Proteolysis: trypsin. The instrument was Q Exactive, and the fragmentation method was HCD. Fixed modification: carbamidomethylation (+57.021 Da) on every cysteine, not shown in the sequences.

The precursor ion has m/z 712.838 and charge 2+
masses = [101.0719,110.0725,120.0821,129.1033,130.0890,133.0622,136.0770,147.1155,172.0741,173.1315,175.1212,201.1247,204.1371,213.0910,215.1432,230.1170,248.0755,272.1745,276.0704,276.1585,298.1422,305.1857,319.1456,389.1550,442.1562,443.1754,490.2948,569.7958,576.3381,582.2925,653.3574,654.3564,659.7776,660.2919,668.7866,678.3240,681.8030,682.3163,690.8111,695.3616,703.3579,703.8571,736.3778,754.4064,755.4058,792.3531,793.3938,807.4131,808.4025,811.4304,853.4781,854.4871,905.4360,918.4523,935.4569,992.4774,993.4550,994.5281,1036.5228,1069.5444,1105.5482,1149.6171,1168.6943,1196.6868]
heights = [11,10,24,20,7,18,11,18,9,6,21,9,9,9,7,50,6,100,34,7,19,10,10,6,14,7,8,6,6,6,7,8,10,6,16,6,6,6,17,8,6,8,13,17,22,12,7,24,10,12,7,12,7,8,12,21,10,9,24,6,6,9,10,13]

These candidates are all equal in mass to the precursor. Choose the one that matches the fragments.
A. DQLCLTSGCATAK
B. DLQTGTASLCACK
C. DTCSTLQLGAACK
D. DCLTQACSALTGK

Select D (DCLTQACSALTGK).

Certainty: 0.99
Labelled peaks:
147.1155,y_1
204.1371,y_2
305.1857,y_3
576.3381,y_6
736.3778,y_7
807.4131,y_8
1036.5228,y_10
1149.6171,y_11
276.0704,b_2
389.1550,b_3
129.1033,y_1-H2O
130.0890,y_1-NH3
918.4523,y_9-NH3
248.0755,a_2
101.0719,Imm-Q